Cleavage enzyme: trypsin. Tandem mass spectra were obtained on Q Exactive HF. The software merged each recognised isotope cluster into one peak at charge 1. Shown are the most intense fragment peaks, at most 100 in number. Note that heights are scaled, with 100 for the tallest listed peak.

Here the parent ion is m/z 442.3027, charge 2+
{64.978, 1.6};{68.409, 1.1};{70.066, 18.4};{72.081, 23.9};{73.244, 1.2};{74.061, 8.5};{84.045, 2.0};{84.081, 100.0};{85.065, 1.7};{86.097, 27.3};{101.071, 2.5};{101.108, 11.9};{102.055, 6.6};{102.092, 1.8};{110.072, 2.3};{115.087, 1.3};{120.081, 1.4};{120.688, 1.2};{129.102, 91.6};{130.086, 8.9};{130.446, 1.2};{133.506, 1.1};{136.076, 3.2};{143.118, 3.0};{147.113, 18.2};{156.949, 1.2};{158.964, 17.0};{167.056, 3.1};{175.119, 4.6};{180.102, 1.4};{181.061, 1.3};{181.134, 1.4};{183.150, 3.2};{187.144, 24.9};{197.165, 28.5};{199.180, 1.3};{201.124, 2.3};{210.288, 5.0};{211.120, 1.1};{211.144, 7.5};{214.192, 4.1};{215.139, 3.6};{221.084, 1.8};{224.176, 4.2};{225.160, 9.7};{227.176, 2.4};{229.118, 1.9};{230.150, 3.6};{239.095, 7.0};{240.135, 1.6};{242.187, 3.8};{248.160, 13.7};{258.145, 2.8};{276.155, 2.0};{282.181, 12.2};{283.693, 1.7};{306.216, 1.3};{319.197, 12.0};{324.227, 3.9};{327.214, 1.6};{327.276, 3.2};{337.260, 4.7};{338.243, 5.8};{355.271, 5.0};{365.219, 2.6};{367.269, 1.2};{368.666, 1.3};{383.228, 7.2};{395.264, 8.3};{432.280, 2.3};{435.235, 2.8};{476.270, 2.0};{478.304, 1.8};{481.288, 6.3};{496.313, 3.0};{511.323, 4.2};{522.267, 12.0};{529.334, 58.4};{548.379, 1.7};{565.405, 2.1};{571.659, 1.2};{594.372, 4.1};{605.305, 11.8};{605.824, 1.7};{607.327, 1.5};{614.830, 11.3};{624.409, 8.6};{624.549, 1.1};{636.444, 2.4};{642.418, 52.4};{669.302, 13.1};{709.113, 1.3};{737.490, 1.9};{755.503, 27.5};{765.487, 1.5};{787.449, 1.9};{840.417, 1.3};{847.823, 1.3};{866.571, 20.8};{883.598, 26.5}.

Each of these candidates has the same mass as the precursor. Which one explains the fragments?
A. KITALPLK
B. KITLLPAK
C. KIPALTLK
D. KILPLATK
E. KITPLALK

Pick D, KILPLATK.

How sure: secure
Identified fragments: 147.11: y1; 248.16: y2; 319.20: y3; 432.28: y4; 529.33: y5; 642.42: y6; 755.50: y7; 242.19: b2; 355.27: b3; 565.41: b5; 636.44: b6; 737.49: b7; 129.10: y1-H2O; 130.09: y1-NH3; 230.15: y2-H2O; 511.32: y5-H2O; 624.41: y6-H2O; 224.18: b2-H2O; 225.16: b2-NH3; 337.26: b3-H2O; 338.24: b3-NH3; 548.38: b5-NH3; 101.11: a1; 214.19: a2; 327.28: a3; 883.60: precursor; 282.18: PLA internal; 324.23: ILP internal; 383.23: PLAT internal; 395.26: LPLA internal; 70.07: Imm-P; 74.06: Imm-T; 84.08: Imm-K-NH3; 86.10: Imm-L/I